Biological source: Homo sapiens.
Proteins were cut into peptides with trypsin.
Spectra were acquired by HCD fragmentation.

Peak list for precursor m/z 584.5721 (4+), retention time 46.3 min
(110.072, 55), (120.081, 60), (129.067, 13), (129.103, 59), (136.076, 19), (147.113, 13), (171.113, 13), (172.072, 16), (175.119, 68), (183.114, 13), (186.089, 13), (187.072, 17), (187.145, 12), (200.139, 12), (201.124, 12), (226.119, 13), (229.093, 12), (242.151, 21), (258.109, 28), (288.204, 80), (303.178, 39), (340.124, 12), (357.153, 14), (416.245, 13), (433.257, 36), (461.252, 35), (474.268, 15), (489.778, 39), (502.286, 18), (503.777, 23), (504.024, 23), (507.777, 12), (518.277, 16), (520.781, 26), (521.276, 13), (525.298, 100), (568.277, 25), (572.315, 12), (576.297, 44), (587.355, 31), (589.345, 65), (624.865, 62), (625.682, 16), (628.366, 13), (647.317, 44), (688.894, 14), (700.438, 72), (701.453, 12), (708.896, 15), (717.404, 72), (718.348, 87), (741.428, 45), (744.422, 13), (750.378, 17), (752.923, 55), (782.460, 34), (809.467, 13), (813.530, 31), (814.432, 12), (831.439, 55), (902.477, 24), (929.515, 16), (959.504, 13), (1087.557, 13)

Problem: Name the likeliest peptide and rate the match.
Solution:
1) (-17.03)-QVLHGEALAGQAKAFSAAASLRR: high, 99%

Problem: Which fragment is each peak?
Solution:
110.072	imm H
120.081	imm F
129.067	internal AG
175.119	y1
183.114	a2
186.089	internal GQ
187.072	internal GE
200.139	internal AK
201.124	internal SL
242.151	internal LAG
258.109	internal GEA
416.245	y8^2
433.257	a4
461.252	b4
489.778	y9^2
502.286	y15^3
503.777	y20^4
504.024	y20^4 isotope
518.277	b5
525.298	y10^2
589.345	y11^2
624.865	y12^2
625.682	y19^3
647.317	b6
688.894	y13^2
708.896	y14-17^2
717.404	y14^2
718.348	b7
752.923	y15^2
809.467	y16^2
831.439	b8
902.477	b9
959.504	b10
1087.557	b11